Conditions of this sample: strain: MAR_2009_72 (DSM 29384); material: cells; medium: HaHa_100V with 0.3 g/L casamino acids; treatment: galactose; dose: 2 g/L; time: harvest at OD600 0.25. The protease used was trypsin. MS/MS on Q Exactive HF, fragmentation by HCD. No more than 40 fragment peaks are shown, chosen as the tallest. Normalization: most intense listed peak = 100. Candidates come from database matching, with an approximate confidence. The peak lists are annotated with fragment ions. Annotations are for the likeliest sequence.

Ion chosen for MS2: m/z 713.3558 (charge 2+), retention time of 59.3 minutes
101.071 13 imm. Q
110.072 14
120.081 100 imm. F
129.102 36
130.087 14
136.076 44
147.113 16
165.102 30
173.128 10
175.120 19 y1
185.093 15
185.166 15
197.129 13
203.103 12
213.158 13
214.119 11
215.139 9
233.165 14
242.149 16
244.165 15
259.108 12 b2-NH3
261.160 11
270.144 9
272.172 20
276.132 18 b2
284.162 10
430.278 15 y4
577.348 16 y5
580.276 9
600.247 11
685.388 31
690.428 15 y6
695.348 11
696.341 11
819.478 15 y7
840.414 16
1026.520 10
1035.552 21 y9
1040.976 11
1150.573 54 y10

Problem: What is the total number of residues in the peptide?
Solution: Residues: 12.

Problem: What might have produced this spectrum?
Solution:
1. FQDSEELFGVVR (very strong)